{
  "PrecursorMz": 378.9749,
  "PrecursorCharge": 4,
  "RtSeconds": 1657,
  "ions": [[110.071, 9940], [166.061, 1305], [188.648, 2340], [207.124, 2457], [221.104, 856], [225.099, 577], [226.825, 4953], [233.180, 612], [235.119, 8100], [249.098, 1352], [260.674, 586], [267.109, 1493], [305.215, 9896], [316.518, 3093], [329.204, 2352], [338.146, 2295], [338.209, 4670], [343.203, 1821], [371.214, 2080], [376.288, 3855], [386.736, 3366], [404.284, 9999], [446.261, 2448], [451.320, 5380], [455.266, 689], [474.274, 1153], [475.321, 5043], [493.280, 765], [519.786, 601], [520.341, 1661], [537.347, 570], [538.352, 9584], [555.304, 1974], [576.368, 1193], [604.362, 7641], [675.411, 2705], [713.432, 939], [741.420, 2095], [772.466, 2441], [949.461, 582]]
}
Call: (tmtpro)-VAEHPHSK(tmtpro) [0.99]
Modifications: a TMTpro tag on the N-terminus and a TMTpro tag on K8
Measured neutral mass: 1511.870 Da
Residues the ladder does not order: none
Assigned peaks: 110.071 (immonium H) | 207.124 (internal-HP-CO) | 225.099 (internal-HS) | 235.119 (internal-HP) | 249.098 (internal-EH-H2O) | 260.674 (y2-H2O++) | 267.109 (internal-EH) | 305.215 (whole tag) | 329.204 (y3-H2O++) | 338.146 (internal-AEH) | 338.209 (y3++) | 371.214 (b4++) | 376.288 (a1+) | 386.736 (y4++) | 404.284 (b1+) | 446.261 (y5-H2O++) | 451.320 (y1+) | 455.266 (y5++) | 475.321 (b2+) | 519.786 (y6++) | 520.341 (y2-H2O+) | 538.352 (y2+) | 555.304 (y7++) | 576.368 (a3+) | 604.362 (b3+) | 675.411 (y3+) | 713.432 (a4+) | 741.420 (b4+) | 772.466 (y4+)

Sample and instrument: Proteolytic enzyme: trypsin. MS/MS acquired on Orbitrap Fusion Lumos.